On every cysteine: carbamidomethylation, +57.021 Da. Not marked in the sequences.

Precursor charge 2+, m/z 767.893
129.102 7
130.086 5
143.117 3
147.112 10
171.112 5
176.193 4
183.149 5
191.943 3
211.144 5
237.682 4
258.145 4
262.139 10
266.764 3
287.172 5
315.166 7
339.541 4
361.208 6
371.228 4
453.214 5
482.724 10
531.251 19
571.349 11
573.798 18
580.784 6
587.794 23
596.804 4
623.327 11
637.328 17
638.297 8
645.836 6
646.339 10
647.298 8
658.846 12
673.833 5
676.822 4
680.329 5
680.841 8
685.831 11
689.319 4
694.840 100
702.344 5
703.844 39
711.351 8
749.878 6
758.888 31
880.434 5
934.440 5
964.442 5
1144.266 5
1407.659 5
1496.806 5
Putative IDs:
  IGSGLVQEAAPLVDK plus a potassium ion in place of a proton (+37.956 Da), site not determined 90%
Explained peaks:
y1-18	129.102
y1-17	130.086
a2	143.117
y1	147.112
b2	171.112
b3	258.145
y2	262.139
a4	287.172
b4	315.166
y3	361.208
y5	571.349
y13-18(2+)	673.833
y14-18(2+)	702.344
y14(2+)	711.351
parent-18(2+)	758.888
y8	880.434
b10	964.442

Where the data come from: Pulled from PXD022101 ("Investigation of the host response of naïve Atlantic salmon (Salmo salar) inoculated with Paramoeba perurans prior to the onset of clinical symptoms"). This sample is of Salmo salar origin. Naive Atlantic salmon were challenged with the amoeba Paramoeba perurans, the cause of amoebic gill disease, and gill and serum were sampled from unchallenged controls and at 2, 3, 4, 7, 9, 11 and 14 days post-inoculation (four fish per timepoint). Label-free proteomics compared each timepoint with naive controls to characterise the early host immune response. This deposit holds serum runs only. The sample: material: blood serum. Protease: trypsin. Measured on Q Exactive (HCD).